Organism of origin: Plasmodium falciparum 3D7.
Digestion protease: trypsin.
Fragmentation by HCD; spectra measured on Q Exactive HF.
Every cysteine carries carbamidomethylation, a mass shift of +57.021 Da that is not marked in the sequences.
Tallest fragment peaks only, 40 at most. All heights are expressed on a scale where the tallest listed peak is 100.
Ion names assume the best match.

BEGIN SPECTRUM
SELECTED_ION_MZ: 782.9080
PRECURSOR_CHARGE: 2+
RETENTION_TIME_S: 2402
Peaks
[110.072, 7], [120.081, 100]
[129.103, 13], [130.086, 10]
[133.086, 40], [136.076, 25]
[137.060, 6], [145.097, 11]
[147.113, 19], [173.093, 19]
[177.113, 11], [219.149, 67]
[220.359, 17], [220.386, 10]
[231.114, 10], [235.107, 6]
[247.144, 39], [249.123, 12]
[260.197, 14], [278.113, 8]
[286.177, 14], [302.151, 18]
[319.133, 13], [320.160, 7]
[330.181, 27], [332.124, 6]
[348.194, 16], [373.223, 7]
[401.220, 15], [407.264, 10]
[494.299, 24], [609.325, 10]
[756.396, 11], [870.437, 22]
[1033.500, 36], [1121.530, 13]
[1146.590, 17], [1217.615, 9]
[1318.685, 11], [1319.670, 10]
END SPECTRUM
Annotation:
* 147.113 = y1
* 260.197 = y2
* 407.264 = y3
* 494.299 = y4
* 609.325 = y5
* 756.396 = y6
* 870.437 = y7
* 1033.500 = y8
* 1146.590 = y9
* 1217.615 = y10
* 247.144 = b2
* 348.194 = b3
* 129.103 = y1-H2O
* 130.086 = y1-NH3
* 330.181 = b3-H2O
* 401.220 = b4-H2O
* 219.149 = a2
* 145.097 = int(TA-CO)
* 173.093 = int(TA)
* 231.114 = int(FT-H2O)
* 235.107 = int(SF)
* 249.123 = int(FT)
* 278.113 = int(YN)
* 286.177 = int(TAL)
* 302.151 = int(FTA-H2O)
* 320.160 = int(FTA)
* 120.081 = immonium F
* 136.076 = immonium Y
What it could be: {"VFTALYNFDSFIK": "99%"}
PTMs: none; Molecular formula: C77H109N15O20; Calculated monoisotopic mass: 1563.7973 Da; Precursor mass error: +2.6 ppm; From protein: High molecular weight rhoptry protein 3 (RhopH3, Q8I395); Protein positions: 676-688; Taxon: Plasmodium falciparum; Observed mass: 1563.801 Da; Order taken from the database: V1-F2